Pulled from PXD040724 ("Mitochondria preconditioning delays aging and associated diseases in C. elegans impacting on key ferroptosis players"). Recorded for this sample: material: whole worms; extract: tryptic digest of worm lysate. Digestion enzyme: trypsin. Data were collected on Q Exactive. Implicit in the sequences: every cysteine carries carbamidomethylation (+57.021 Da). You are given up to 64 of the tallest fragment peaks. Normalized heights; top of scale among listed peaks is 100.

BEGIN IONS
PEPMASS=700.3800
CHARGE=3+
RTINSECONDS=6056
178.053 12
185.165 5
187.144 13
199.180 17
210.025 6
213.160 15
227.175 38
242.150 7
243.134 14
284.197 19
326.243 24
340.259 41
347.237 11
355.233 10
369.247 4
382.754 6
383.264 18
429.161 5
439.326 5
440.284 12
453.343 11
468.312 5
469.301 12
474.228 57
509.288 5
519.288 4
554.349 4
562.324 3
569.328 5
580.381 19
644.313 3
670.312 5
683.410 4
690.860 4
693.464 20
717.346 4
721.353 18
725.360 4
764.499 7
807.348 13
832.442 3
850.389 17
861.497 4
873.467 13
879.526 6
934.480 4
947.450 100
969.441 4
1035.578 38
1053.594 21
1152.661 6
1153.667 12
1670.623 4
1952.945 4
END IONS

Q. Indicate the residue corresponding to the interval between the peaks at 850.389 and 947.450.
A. The interval measures 97.061 and matches proline (P), residue mass 97.053.

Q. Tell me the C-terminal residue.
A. It is lysine (K).

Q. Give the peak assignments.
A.
y5 519.288
y7 721.353
y8 850.389
y9 947.450
y9^2 474.228
b6 580.381
b7 693.464
b7^2 347.237
b8 764.499
b8^2 382.754
b9 879.526
b11 1053.594
b12 1152.661
b11-H2O 1035.578
int(II-CO) 199.180
int(II) 227.175
int(LAG) 242.150
int(III) 340.259
int(PESD) 429.161

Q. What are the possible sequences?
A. KGAPIIIADSSVPESDLAGMK, probability 90%